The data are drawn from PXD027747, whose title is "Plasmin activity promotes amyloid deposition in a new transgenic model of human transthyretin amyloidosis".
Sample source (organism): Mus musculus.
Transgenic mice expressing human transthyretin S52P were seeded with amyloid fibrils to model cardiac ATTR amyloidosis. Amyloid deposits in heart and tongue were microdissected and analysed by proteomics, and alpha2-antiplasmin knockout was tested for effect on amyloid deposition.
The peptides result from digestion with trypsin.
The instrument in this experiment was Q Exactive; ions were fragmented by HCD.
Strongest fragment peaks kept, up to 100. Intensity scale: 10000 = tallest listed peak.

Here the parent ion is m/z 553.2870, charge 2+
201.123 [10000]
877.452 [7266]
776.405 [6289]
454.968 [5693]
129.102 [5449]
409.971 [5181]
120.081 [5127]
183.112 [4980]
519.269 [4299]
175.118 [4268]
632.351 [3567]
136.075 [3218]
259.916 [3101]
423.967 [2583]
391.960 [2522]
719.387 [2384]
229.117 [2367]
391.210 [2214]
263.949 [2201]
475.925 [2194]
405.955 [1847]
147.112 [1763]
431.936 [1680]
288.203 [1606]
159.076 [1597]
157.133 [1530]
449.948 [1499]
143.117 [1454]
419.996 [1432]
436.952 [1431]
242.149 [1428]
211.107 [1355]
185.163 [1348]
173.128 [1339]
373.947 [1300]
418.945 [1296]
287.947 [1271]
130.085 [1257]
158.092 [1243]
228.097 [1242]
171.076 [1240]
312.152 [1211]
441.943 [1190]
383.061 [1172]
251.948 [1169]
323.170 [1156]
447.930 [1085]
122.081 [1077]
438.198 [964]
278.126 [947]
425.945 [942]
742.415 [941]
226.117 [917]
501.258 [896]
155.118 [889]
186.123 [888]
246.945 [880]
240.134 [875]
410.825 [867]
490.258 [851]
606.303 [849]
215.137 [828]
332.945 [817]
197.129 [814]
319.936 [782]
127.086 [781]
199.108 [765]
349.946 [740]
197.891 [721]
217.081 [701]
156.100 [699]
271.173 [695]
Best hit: EVTGSIQLCR
Confidence: very strong
Modified residues: none
Calculated monoisotopic mass: 1104.5597 Da
Precursor error: -0.3 ppm
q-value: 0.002
Organism: Mus musculus
Peak assignments: 175.118 -> y1, 278.126 -> y2, 391.210 -> y3, 519.269 -> y4, 632.351 -> y5, 719.387 -> y6, 776.405 -> y7, 877.452 -> y8, 229.117 -> b2, 158.092 -> y1-NH3, 501.258 -> y4-H2O, 211.107 -> b2-H2O, 312.152 -> b3-H2O, 201.123 -> a2